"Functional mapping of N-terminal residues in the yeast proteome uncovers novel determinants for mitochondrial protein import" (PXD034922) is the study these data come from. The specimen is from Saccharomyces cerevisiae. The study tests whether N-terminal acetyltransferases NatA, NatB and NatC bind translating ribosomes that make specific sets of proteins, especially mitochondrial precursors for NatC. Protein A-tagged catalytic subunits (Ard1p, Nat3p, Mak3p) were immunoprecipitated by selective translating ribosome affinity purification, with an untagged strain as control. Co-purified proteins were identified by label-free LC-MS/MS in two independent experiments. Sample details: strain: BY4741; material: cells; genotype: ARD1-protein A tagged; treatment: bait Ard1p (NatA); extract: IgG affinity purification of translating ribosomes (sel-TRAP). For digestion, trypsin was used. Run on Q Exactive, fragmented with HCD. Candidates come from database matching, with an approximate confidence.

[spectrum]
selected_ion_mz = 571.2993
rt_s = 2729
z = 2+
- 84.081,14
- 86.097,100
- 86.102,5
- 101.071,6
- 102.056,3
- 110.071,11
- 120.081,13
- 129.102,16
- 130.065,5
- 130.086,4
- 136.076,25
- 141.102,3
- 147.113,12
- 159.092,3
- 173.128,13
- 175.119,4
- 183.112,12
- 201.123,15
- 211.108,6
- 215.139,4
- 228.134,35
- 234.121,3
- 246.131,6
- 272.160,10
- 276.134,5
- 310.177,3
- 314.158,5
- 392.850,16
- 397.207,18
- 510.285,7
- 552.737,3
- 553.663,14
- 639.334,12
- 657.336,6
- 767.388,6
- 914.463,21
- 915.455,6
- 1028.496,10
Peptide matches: {"LNFQEISYK": "99%"}
Species: Saccharomyces cerevisiae
Measured neutral mass: 1140.584 Da
Order taken from the database: none
Identified fragments: imm K-NH3 84.081 | imm L/I 86.097 | imm Q 101.071 | imm E 102.056 | imm F 120.081 | y1-H2O 129.102 | y1-NH3 130.086 | imm Y 136.076 | y1 147.113 | int. IS-CO 173.128 | int. IS-H2O 183.112 | int. IS 201.123 | b2-NH3 211.108 | b2 228.134 | int. FQ 276.134 | y2 310.177 | y3 397.207 | y4 510.285 | y5 639.334 | y6 767.388 | y7 914.463 | y8 1028.496